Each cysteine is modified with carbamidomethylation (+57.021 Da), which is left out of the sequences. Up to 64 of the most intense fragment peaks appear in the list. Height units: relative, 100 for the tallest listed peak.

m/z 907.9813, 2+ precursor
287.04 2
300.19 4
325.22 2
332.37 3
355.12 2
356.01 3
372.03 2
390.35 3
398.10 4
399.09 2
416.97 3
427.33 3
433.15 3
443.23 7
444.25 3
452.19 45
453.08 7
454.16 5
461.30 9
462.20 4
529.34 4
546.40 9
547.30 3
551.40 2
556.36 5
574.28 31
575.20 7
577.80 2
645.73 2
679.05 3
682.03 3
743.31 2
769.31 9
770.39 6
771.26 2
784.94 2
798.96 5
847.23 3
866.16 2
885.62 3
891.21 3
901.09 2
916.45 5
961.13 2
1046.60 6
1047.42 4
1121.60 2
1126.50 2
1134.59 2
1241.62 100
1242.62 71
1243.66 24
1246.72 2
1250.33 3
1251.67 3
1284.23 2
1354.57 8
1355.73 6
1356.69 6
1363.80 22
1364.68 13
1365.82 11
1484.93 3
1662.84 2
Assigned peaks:
- 355.12: y3
- 452.19: y4
- 551.40: y5
- 769.31: y7
- 916.45: y8
- 1241.62: y11
- 1354.57: y12
- 798.96: y14^2
- 332.37: b3
- 461.30: b4
- 574.28: b5
- 1046.60: b9
- 1363.80: b12
- 1662.84: b15
- 1126.50: y10-H2O
- 443.23: b4-H2O
- 556.36: b5-H2O
- 1246.72: b11-H2O
- 433.15: a4
- 546.40: a5
- 453.08: y4+i
- 575.20: b5+i
- 1047.42: b9+i
- 1242.62: y11+i
- 1355.73: y12+i
- 1364.68: b12+i
Candidates, best first: {"FALEIPVEFSMVPMAK[+6.0201]": "99%"}
Modifications: a heavy SILAC label on K16; Cleavages seen: 10 of 15; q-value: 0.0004; Source protein: Murinoglobulin-1 (Mug1, P28665); Order taken from the database: F1-A2, P6-E8, S10-M11, M14-A15

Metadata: Origin (species): Mus musculus. Male mice were fed a heavy-lysine SILAC diet for 3-week pulses at different ages (weaning to 7 weeks, with or without a 3-week light chase; 12–15 weeks; 42–45 weeks). The study measured new protein incorporation into cartilage, bone, skin and plasma to follow proteome turnover during skeletal growth and ageing. Proteins were proteolysed with trypsin. Acquired with CID fragmentation. Fragment tolerance: 0.5 m/z.